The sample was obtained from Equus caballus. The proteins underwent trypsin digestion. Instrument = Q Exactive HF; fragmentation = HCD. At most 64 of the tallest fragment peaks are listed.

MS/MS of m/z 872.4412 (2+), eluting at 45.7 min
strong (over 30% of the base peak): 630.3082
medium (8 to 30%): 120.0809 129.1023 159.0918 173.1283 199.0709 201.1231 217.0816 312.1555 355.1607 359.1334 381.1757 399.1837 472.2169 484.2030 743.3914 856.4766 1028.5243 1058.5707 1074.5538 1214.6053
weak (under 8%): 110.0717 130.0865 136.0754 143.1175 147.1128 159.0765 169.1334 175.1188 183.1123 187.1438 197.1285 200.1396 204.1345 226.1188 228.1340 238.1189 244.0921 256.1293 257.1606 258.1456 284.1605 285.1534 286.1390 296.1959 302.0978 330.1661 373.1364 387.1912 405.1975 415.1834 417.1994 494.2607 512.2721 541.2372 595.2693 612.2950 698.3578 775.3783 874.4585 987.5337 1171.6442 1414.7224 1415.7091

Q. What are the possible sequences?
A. ESISLWD(cam)LLPQEEK
How sure: 0.90

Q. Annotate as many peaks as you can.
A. 147.11 is y1 | 405.20 is y3 | 630.31 is y5 | 743.39 is y6 | 856.48 is y7 | 1028.52 is y8 | 1214.61 is y9 | 1414.72 is y11 | 217.08 is b2 | 330.17 is b3 | 417.20 is b4 | 129.10 is y1-H2O | 130.09 is y1-NH3 | 258.15 is y2-H2O | 387.19 is y3-H2O | 612.30 is y5-H2O | 199.07 is b2-H2O | 312.16 is b3-H2O | 399.18 is b4-H2O | 512.27 is b5-H2O | 173.13 is int. SI-CO | 183.11 is int. SI-H2O | 201.12 is int. SI | 226.12 is int. PQ | 286.14 is int. D(cam)L | 355.16 is int. PQE | 359.13 is int. WD(cam) | 472.22 is int. LWD(cam) | 484.20 is int. PQEE | 159.09 is immonium W

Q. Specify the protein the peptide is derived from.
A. Carbonic anhydrase 4 (CA4, A0A3Q2I8M1), residues 217 to 230.